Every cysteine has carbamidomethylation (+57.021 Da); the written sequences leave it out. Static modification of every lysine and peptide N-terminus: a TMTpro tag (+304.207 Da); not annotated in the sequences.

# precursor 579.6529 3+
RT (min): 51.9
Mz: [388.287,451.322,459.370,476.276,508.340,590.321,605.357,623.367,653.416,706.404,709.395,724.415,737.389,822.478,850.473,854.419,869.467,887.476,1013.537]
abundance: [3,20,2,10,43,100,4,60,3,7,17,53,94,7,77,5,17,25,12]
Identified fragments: {"451.322": "y1 +K", "508.340": "y2 +G", "623.367": "y3 +N(deam)", "724.415": "y4 +T", "887.476": "y5 +Y", "476.276": "b2 +GN", "590.321": "b3 +N", "737.389": "b4 +F", "850.473": "b5 +L", "1013.537": "b6 +Y", "605.357": "y3-H2O", "706.404": "y4-H2O", "869.467": "y5-H2O", "709.395": "a4", "822.478": "a5"}
Best match: GNNFLYTN(deam)GK, 0.99
Modified residues: deamidation on N8
Mass error: -1.2 ppm
Matched intensity: 98%
Cleavages seen: 8 of 9
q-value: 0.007
Protein's organism: Homo sapiens
Residues the ladder does not order: G1-N2

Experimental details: The analysed material came from Homo sapiens. Sample conditions: run type: fraction series; extract: whole proteome (no phospho-enrichment); tmt channels: vehicle (DMSO) or ALK inhibitor (AL1), monoculture or coculture with fibroblasts, 4 replicates each; fraction: 17. The proteins underwent trypsin digestion. Tandem mass spectra were obtained on Q Exactive.